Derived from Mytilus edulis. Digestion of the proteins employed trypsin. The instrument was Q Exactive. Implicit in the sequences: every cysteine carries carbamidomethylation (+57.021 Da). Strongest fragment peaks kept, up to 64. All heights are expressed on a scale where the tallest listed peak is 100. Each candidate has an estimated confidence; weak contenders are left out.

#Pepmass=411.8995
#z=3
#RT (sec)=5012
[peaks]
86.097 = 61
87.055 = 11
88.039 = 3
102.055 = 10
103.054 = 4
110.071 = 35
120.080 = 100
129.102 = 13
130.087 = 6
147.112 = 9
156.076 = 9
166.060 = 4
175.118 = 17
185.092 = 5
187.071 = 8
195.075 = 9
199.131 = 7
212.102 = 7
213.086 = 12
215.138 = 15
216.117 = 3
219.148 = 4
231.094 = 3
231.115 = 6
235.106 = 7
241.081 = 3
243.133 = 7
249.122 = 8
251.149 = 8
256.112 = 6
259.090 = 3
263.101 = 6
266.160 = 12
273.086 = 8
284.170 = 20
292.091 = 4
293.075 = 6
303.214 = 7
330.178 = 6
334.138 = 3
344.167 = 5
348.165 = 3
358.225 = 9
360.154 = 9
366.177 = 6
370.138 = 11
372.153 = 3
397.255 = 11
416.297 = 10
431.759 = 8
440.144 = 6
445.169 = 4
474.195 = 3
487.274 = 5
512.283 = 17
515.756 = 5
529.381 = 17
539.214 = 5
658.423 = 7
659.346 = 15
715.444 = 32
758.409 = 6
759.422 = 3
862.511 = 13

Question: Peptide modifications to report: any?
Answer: No modification to report.

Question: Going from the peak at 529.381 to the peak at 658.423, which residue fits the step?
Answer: The separation is 129.042, consistent with glutamate (E) at residue mass 129.043.

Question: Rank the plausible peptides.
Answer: LEEFGELLKR 99%

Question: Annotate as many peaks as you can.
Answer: {"86.10": "imm. L/I", "102.06": "imm. E", "120.08": "imm. F", "175.12": "y(1)", "187.07": "int GE", "215.14": "a(2)", "241.08": "int EE-H2O", "243.13": "b(2)", "259.09": "int EE", "303.21": "y(2)", "334.14": "int EFG", "358.23": "y(6)^2", "416.30": "y(3)", "431.76": "y(7)^2", "487.27": "y(8)-H2O^2", "529.38": "y(4)", "658.42": "y(5)", "715.44": "y(6)", "862.51": "y(7)"}
Further peaks fit a co-eluting peptide: NPDFVFDIHK (3+, m/z 411.21): y(1) 147.11, b(2) 212.10, y(2) 284.17, y(3) 397.26, b(4) 474.20, y(4) 512.28, y(5) 659.35